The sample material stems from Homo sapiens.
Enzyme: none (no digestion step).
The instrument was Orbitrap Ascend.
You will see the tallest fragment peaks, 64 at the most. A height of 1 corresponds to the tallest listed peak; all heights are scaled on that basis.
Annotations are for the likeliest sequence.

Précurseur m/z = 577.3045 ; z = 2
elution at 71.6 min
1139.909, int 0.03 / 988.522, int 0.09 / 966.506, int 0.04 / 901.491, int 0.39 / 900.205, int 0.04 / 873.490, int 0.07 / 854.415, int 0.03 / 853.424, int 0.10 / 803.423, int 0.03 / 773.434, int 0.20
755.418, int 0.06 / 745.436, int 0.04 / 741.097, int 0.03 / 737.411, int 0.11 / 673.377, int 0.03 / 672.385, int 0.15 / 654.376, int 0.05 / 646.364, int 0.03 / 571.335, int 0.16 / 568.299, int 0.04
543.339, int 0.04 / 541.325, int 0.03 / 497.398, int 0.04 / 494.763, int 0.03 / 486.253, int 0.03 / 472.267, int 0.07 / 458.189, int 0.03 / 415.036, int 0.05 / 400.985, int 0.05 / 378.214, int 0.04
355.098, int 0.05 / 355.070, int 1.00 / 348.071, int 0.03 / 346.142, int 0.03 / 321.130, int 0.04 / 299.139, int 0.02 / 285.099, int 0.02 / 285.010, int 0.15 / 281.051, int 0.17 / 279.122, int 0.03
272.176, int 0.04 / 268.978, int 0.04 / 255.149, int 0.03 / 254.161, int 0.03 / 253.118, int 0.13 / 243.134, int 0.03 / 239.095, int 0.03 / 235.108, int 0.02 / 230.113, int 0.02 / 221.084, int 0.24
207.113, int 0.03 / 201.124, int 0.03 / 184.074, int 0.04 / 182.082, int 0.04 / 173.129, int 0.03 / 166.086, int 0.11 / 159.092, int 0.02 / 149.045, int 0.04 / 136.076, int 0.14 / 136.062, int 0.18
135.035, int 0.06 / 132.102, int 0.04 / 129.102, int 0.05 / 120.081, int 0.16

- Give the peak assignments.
  166.086 y1
253.118 y2
254.161 b2
472.267 b4
571.335 b5
672.385 b6
773.434 b7
901.491 b8
988.522 b9
494.763 b9^2+
235.108 y2-H2O
654.376 b6-H2O
755.418 b7-H2O
378.214 b7-H2O^2+
486.253 b9-NH3^2+
543.339 a5
745.436 a7
873.490 a8
568.299 parent-H2O^2+
120.081 F immonium

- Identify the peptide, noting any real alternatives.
  RPFAVTTQSF, secure, 99%

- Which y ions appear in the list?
  y1 and y2.

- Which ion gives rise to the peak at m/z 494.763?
  m/z 494.763 is due to b9^2+, that is, the first 9 residues (RPFAVTTQS), charge 2+.